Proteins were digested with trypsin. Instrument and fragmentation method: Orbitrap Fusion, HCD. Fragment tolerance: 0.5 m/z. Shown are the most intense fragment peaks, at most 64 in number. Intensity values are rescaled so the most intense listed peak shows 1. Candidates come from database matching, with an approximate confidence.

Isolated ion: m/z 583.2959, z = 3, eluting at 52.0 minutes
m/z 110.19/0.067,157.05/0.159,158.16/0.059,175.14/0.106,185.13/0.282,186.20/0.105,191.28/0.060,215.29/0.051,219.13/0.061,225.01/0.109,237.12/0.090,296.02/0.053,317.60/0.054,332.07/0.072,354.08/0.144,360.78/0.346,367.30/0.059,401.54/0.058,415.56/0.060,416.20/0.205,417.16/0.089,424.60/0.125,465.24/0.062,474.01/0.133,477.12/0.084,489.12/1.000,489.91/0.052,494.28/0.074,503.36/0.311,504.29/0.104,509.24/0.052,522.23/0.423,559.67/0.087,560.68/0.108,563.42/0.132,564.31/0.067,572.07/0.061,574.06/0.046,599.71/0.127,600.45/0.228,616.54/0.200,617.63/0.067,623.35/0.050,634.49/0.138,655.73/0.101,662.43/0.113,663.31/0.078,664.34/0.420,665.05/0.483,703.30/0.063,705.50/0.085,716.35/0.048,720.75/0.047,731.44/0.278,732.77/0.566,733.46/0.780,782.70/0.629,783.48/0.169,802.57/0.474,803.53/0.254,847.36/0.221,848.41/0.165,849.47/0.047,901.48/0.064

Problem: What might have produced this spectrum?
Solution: SHPGDPAANVADISGLAR
Probability: 99%
Could also be: none

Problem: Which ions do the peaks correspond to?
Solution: 175.14: y1 +R, 416.20: y4 +GLA, 503.36: y5 +S, 616.54: y6 +I, 731.44: y7 +D, 802.57: y8 +A, 901.48: y9 +V, 225.01: b2 +SH, 494.28: b5 +PGD, 662.43: b7 +PA, 733.46: b8 +A, 367.30: b8^2, 847.36: b9 +N, 424.60: b9^2, 474.01: b10^2 +V, 509.24: b11^2 +A, 623.35: b13^2 +DI, 110.19: Imm-H, 504.29: y5 13C, 617.63: y6 13C, 803.53: y8 13C

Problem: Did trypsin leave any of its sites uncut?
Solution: Count: 0.